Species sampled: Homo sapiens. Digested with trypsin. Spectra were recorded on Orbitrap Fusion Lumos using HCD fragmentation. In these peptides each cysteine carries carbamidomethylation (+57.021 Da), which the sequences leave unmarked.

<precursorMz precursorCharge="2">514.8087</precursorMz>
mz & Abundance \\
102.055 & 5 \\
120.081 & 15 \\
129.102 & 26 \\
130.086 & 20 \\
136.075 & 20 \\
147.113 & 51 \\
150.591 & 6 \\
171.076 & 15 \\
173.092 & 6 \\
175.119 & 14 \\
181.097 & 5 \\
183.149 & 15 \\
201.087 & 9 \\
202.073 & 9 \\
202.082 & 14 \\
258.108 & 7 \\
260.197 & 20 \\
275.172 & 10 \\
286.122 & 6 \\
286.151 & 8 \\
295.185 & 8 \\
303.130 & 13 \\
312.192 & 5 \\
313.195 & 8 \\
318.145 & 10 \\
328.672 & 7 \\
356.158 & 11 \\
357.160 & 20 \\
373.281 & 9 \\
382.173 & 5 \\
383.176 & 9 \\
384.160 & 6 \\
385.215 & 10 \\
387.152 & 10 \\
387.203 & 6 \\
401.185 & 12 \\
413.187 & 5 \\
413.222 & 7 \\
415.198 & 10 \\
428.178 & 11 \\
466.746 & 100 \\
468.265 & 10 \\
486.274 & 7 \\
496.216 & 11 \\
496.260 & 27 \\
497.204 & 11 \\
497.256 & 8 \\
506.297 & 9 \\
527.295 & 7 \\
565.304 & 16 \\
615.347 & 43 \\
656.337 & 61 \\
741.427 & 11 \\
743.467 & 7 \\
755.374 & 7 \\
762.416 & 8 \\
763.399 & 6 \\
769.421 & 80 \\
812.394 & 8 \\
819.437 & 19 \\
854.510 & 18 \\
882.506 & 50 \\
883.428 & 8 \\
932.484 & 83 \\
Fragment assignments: 147.113 y1, 260.197 y2, 373.281 y3, 743.467 y6, 286.151 b2, 527.295 b4, 656.337 b5, 328.672 b5^2, 769.421 b6, 385.215 b6^2, 882.506 b7, 129.102 y1-H2O, 130.086 y1-NH3, 741.427 a6, 854.510 a7, 506.297 parent-NH3^2, 102.055 Imm-E
Proposed sequence: REIQELLK (75%) / RPTATELLK (15%)
The fragments do not clearly separate these candidates.
Precursor neutral mass: 1027.603 Da